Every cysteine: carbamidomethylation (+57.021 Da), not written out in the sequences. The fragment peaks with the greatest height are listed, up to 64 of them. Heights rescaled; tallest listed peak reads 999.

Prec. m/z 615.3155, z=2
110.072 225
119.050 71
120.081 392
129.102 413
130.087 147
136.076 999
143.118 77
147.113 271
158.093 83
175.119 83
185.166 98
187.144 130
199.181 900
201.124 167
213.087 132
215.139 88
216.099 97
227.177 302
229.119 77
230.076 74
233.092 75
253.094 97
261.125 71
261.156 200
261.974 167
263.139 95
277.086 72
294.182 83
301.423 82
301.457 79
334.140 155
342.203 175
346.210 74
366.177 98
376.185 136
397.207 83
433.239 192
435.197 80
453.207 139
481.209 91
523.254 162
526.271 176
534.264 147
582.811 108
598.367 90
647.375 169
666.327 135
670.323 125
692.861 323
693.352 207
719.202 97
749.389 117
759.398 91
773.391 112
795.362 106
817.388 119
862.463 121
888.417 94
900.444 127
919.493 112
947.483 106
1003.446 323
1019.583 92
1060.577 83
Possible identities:
#1 LLDAFFFDNK - almost certain, 99%
Modifications: none; Elemental formula: C60H84N12O16; Intensity explained: 38%; Bond coverage: 8 of 9; Species: Danio rerio; Measured neutral mass: 1228.616 Da; Residues the ladder does not order: none
Fragment matches:
110.072 225 unknown
119.050 71 unknown
120.081 392 imm(F)
129.102 413 y(1)-H2O
130.087 147 y(1)-NH3
136.076 999 unknown
143.118 77 unknown
147.113 271 y(1)
158.093 83 unknown
175.119 83 unknown
185.166 98 unknown
187.144 130 unknown
199.181 900 a(2)
201.124 167 unknown
213.087 132 unknown
215.139 88 unknown
216.099 97 unknown
227.177 302 b(2)
229.119 77 unknown
230.076 74 unknown
233.092 75 unknown
253.094 97 unknown
261.125 71 unknown
261.156 200 y(2)
261.974 167 unknown
263.139 95 unknown
277.086 72 unknown
294.182 83 unknown
301.423 82 unknown
301.457 79 unknown
334.140 155 internal-DAF
342.203 175 b(3)
346.210 74 unknown
366.177 98 unknown
376.185 136 y(3)
397.207 83 unknown
433.239 192 unknown
435.197 80 unknown
453.207 139 unknown
481.209 91 internal-DAFF
523.254 162 y(4)
526.271 176 unknown
534.264 147 unknown
582.811 108 unknown
598.367 90 unknown
647.375 169 unknown
666.327 135 unknown
670.323 125 y(5)
692.861 323 unknown
693.352 207 unknown
719.202 97 unknown
749.389 117 unknown
759.398 91 unknown
773.391 112 unknown
795.362 106 unknown
817.388 119 y(6)
862.463 121 unknown
888.417 94 y(7)
900.444 127 unknown
919.493 112 unknown
947.483 106 unknown
1003.446 323 y(8)
1019.583 92 unknown
1060.577 83 unknown
Probable second peptide in the scan: HDLSVNEEGSQTISAQK (3+, m/z 614.97): b(2) 253.09, y(3) 346.21, b(3) 366.18, y(4) 433.24, b(4) 453.21, y(6) 647.38, b(7) 795.36, y(8) 862.46

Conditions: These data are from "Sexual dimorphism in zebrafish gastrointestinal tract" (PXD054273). organism=Danio rerio. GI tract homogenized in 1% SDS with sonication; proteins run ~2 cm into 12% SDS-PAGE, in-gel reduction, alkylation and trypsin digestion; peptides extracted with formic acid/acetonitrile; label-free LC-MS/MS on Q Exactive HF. Conditions of this sample: material: gastrointestinal tract. Protease used: trypsin. These are HCD spectra acquired on Q Exactive HF.